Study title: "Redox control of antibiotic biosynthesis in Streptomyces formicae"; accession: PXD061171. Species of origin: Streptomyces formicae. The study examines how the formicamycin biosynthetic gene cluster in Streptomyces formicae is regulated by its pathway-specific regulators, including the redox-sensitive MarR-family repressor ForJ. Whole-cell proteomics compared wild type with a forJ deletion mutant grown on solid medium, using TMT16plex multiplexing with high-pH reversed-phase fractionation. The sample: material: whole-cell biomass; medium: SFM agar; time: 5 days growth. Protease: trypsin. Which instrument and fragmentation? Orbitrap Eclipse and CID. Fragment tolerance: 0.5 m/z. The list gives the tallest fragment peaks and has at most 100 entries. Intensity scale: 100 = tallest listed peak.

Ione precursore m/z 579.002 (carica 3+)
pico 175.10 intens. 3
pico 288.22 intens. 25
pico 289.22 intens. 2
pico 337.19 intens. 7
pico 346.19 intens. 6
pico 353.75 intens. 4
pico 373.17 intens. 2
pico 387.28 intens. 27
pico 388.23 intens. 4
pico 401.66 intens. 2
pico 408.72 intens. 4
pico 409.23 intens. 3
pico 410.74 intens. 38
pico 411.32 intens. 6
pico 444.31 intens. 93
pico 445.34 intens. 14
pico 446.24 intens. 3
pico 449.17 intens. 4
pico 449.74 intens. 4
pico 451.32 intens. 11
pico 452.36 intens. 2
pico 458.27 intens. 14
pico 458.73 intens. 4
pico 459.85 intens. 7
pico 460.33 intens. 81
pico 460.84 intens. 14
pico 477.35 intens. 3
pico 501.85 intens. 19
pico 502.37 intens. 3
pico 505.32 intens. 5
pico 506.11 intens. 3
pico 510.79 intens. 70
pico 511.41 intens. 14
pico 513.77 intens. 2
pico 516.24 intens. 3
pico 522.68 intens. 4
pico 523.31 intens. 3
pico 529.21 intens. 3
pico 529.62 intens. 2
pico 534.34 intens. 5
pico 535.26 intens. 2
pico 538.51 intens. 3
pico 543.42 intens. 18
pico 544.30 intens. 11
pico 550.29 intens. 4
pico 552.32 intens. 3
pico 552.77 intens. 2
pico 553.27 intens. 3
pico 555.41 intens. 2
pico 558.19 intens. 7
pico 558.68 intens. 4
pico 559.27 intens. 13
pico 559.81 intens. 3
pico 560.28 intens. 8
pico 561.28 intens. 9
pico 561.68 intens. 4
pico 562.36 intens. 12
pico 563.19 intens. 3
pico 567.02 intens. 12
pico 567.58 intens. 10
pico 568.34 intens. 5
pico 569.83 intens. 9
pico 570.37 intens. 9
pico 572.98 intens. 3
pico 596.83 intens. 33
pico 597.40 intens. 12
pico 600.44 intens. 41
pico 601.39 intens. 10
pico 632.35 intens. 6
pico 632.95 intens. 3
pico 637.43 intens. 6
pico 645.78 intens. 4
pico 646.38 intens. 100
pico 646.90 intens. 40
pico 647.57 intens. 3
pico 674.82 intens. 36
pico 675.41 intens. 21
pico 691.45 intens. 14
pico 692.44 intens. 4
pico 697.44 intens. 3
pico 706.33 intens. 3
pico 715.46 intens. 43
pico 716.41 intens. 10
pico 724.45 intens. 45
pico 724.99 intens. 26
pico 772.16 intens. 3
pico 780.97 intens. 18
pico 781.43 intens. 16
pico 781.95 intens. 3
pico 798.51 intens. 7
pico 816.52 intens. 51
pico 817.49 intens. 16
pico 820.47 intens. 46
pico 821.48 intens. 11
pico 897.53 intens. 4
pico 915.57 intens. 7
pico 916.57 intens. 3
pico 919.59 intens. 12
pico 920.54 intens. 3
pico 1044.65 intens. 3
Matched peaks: 175.10 is y1 +R; 288.22 is y2 +I; 387.28 is y3 +V; 444.31 is y4 +G; 543.42 is y5 +V; 600.44 is y6 +G; 715.46 is y7 +D; 816.52 is y8 +T; 408.72 is y8^2+; 915.57 is y9 +V; 458.27 is y9^2+; 1044.65 is y10 +E; 477.35 is b2 +[TMTpro]-TA; 691.45 is b4 +TL; 820.47 is b5 +E; 410.74 is b5^2+; 919.59 is b6 +V; 510.79 is b7^2+ +T; 596.83 is b9^2+ +DG; 646.38 is b10^2+ +V; 674.82 is b11^2+ +G; 724.45 is b12^2+ +V; 780.97 is b13^2+ +I; 570.37 is y11-18^2+; 501.85 is b7-18^2+; 460.33 is b6^2+ or b2-17; 388.23 is y3 iso1; 445.34 is y4 iso1; 601.39 is y6 iso1; 692.44 is b4 iso1; 716.41 is y7 iso1; 817.49 is y8 iso1; 821.48 is b5 iso1; 916.57 is y9 iso1; 920.54 is b6 iso1
First choice: [TMTpro]-TATLEVTDGVGVIR
Reliability: very strong, 99%
Alternative assignments: none in contention
PTMs: a TMTpro tag on the N-terminus | Chemical formula: C69[13C]7H132N18[15N]2O25 | Explained intensity: 69% | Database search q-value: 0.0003 | Source protein: enoyl-CoA hydratase (KY5_5599, A0A291QGH4) | Stretches of unproven order: T1-A2, T3-L4